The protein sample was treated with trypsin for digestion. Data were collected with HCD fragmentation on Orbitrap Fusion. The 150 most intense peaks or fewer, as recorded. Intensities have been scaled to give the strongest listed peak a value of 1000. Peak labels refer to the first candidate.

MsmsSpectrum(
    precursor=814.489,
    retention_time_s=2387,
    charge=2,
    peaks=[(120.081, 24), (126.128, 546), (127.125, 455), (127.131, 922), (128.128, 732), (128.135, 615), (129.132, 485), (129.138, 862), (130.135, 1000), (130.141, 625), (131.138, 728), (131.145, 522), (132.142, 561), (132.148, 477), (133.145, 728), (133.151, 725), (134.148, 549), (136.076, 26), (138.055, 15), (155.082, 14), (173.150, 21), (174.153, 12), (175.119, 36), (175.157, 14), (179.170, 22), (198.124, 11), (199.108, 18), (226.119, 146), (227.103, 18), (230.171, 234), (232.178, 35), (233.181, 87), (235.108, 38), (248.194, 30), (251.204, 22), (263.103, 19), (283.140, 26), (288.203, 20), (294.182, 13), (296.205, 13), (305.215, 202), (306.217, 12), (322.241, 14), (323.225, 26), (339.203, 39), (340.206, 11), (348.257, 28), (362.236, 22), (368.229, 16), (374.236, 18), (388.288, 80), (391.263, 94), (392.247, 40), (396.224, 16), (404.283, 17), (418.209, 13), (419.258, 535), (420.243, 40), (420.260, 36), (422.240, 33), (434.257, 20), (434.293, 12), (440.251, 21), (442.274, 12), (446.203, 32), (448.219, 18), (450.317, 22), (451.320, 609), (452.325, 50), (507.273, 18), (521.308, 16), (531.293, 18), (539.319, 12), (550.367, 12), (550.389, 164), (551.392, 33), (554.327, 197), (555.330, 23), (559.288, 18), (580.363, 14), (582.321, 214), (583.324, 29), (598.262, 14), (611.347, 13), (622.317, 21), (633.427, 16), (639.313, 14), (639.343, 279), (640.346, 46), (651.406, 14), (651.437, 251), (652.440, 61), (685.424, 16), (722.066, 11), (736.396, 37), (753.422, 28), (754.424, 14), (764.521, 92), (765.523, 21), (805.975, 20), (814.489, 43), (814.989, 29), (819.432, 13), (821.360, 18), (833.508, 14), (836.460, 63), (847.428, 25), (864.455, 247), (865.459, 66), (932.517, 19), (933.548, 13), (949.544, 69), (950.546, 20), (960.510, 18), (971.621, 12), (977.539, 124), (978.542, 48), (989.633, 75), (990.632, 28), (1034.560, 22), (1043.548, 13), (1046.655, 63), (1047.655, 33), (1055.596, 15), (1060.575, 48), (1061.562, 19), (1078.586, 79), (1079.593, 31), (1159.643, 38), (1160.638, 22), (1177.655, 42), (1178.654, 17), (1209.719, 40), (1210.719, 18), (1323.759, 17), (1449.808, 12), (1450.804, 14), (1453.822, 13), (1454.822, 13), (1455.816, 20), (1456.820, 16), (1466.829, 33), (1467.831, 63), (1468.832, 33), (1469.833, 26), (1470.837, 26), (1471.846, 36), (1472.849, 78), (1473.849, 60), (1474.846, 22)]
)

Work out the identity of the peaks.
126.13 is tag reporter | 127.13 is tag reporter | 127.13 is tag reporter | 128.13 is tag reporter | 128.14 is tag reporter | 129.13 is tag reporter | 129.14 is tag reporter | 130.14 is tag reporter | 130.14 is tag reporter | 131.14 is tag reporter | 131.15 is tag reporter | 132.14 is tag reporter | 132.15 is tag reporter | 133.15 is tag reporter | 133.15 is tag reporter | 134.15 is tag reporter | 136.08 is imm. Y | 155.08 is int. GP | 198.12 is int. PQ-CO | 226.12 is int. PQ | 283.14 is int. GPQ | 305.22 is cleaved tag | 306.22 is cleaved tag 13C | 339.20 is int. PQI | 340.21 is int. PQI 13C | 391.26 is a1 | 396.22 is int. GPQI | 419.26 is b1 | 420.26 is b1 13C | 434.29 is y1-NH3 | 440.25 is int. PQIT | 446.20 is int. YGPQ | 451.32 is y1 | 452.33 is y1 13C | 539.32 is int. PQITV | 550.39 is y2 | 551.39 is y2 13C | 554.33 is a2 | 555.33 is a2 13C | 582.32 is b2 | 583.32 is b2 13C | 611.35 is a3 | 622.32 is b3-NH3 | 633.43 is y3-H2O | 639.34 is b3 | 640.35 is b3 13C | 651.44 is y3 | 652.44 is y3 13C | 736.40 is b4 | 764.52 is y4 | 765.52 is y4 13C | 805.98 is p-NH3²⁺ | 814.49 is p²⁺ | 814.99 is p²⁺ 13C | 836.46 is a5 | 847.43 is b5-NH3 | 864.46 is b5 | 865.46 is b5 13C | 949.54 is a6 | 950.55 is a6 13C | 960.51 is b6-NH3 | 971.62 is y6-H2O | 977.54 is b6 | 978.54 is b6 13C | 989.63 is y6 | 990.63 is y6 13C | 1046.66 is y7 | 1047.66 is y7 13C | 1060.58 is b7-H2O | 1061.56 is b7-NH3 | 1078.59 is b7 | 1079.59 is b7 13C | 1159.64 is b8-H2O | 1160.64 is b8-H2O 13C | 1177.66 is b8 | 1178.65 is b8 13C | 1209.72 is y8 | 1210.72 is y8 13C

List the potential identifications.
* [TMTpro]-NYGPQITVK[TMTpro] (confidence 0.99)

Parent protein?
HECT and RLD domain containing E3 ubiquitin protein ligase family member 1 (Herc1, A0A0G2JTT6), residues 4477 to 4485.